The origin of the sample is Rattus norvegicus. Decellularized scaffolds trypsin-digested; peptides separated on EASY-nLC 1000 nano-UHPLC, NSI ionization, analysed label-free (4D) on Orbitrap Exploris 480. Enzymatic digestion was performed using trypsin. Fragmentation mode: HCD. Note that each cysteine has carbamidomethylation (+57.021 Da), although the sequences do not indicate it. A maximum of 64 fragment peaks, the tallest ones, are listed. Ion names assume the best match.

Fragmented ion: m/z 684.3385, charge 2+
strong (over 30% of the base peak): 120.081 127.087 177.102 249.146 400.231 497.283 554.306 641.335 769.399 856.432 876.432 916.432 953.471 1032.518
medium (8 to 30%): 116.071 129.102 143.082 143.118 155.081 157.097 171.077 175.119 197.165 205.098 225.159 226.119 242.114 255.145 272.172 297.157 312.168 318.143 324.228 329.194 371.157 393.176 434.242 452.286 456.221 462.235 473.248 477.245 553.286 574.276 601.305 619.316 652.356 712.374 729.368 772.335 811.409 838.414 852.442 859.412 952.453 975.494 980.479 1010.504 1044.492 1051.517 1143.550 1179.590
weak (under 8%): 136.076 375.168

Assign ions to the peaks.
y_7 (876.43); F immonium (120.08); y_9 (1032.52); y_6 (729.37); y_10 (1179.59); b_2-H2O (171.08); b_4 (393.18); y_5 (601.31); y_1 (175.12); y_2 (272.17); y_2-NH3 (255.15); y_8 (975.49); b_3-H2O (318.14); y_4-NH3 (456.22); y_4 (473.25); y_7-NH3 (859.41); b_4-H2O (375.17)

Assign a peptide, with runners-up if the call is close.
STFGVFQQNSPR
Probability correct: 99%

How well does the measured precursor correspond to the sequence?
The error is -0.4 ppm, given a calculated m/z of 684.3388.

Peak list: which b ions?
b4.